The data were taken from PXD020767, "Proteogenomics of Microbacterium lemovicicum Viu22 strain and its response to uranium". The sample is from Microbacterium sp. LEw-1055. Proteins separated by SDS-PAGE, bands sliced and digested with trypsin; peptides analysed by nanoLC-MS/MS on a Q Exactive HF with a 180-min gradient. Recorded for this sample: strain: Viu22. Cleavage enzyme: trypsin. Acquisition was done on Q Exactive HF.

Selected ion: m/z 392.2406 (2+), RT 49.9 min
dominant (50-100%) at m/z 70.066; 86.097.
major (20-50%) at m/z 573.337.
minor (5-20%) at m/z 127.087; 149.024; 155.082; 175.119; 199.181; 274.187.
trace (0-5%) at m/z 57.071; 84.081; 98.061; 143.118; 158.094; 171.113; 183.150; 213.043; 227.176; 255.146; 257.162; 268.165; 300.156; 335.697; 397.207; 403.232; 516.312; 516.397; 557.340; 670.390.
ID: LPGLEVR, 0.99
PTMs: none
Precursor mass error: +2.1 ppm
Matched intensity: 88%
Precursor neutral mass: 782.467 Da
Order not fixed by the main ion series: none
Fragment ions:
175.119	y1
274.187	y2
403.232	y3
516.312	y4
573.337	y5
670.390	y6
335.697	y6^2+
268.165	b3
158.094	y1-NH3
257.162	y2-NH3
183.150	a2
127.087	internal PG-CO
143.118	internal GL-CO
155.082	internal PG
171.113	internal GL
300.156	internal GLE
397.207	internal PGLE
70.066	immonium P
86.097	immonium L/I